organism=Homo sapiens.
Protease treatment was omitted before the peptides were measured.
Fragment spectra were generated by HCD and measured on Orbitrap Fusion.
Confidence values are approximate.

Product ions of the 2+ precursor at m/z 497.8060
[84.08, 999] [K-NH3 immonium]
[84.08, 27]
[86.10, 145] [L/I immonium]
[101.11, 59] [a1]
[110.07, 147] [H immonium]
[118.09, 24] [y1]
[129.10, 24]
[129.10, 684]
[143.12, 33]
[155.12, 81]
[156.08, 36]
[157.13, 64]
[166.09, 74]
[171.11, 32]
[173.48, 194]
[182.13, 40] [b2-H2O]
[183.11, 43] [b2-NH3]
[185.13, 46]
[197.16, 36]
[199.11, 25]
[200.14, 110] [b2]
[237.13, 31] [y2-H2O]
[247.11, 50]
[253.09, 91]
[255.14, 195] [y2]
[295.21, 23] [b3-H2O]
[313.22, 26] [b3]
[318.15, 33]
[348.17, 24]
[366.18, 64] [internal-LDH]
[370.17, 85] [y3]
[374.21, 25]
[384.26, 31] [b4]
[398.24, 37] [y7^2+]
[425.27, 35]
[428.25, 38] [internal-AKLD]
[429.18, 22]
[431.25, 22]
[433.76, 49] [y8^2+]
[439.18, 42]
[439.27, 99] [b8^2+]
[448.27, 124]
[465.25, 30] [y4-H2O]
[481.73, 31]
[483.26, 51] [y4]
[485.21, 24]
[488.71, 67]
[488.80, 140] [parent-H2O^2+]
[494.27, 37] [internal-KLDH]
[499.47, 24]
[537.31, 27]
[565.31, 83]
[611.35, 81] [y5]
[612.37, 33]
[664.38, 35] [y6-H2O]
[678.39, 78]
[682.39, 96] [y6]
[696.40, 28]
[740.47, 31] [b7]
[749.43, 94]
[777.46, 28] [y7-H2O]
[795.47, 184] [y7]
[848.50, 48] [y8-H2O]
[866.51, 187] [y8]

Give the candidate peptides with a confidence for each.
KALAKLDHV
Assignment confidence: 99%
Competing matches: nothing close

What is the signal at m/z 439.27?
The annotation at m/z 439.27 is b8^2+, which stands for the first 8 residues (KALAKLDH), charge 2+.

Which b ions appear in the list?
b2, b3, b4, b7 and b8.